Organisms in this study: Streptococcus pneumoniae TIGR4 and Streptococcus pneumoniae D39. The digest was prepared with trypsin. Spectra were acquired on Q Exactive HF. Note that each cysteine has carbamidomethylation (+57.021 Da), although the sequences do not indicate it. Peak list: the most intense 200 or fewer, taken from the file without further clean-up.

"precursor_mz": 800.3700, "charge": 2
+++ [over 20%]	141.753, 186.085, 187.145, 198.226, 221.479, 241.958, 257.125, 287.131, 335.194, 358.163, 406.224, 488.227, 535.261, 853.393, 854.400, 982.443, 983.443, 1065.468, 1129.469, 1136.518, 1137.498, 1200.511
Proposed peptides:
* ITGQAM[Oxidation]EGGGFEATSK (90%)
PTMs: oxidation on M6; Mass error: +0.5 ppm; Matched intensity: 77%; Cleavages seen: 7 of 15; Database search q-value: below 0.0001; Precursor neutral mass: 1598.725 Da; Stretches of unproven order: I1-Q4, G8-F11, T14-K16
Peaks accounted for:
* 186.085 = GQ internal
* 187.145 = a2
* 257.125 = GQA internal
* 287.131 = TGQ internal
* 335.194 = y3
* 406.224 = y4
* 535.261 = y5
* 853.393 = y9
* 854.400 = b10-CH4SO
* 982.443 = y10
* 983.443 = y10 M+1
* 1065.468 = b11
* 1129.469 = y11
* 1136.518 = y12-CH4SO
* 1200.511 = y12